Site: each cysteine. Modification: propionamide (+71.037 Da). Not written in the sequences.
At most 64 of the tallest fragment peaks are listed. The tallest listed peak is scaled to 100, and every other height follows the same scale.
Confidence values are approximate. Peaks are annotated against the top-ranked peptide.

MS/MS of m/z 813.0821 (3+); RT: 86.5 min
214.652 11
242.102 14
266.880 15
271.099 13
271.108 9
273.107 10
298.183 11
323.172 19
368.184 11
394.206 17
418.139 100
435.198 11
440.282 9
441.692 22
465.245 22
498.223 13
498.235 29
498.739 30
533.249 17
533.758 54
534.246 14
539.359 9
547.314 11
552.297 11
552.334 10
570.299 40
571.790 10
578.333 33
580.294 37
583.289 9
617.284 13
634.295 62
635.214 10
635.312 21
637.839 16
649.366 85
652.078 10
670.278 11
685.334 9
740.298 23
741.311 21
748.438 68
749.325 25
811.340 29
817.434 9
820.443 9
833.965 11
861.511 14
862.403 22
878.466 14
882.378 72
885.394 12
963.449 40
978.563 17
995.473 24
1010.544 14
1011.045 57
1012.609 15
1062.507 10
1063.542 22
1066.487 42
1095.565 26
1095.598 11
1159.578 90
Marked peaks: 323.17 [int(PPGA)], 394.21 [int(PPGAA)], 418.14 [b4], 465.25 [int(PPGAAA)], 533.25 [y4], 570.30 [y5-CH4SO], 571.79 [y10-NH3++], 580.29 [y10++], 634.30 [y5], 740.30 [b8], 749.33 [y6], 811.34 [b9], 862.40 [y7], 882.38 [b10], 963.45 [y8], 995.47 [b11], 1010.54 [y20++], 1062.51 [y9], 1066.49 [b12], 1095.57 [y22-H2O++], 1159.58 [y10]
Possible sequences: {"(+27.99)-NSGMPPGAAAIAVLPVTLDTPM(+15.99)NR": "30%", "NS(+27.99)GMPPGAAAIAVLPVTLDTPM(+15.99)NR": "30%"}
Localization is not certain.
Neutral mass: 2436.224 Da

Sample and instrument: This sample is of Homo sapiens origin. Digested with trypsin. The mass spectrometer was timsTOF Pro.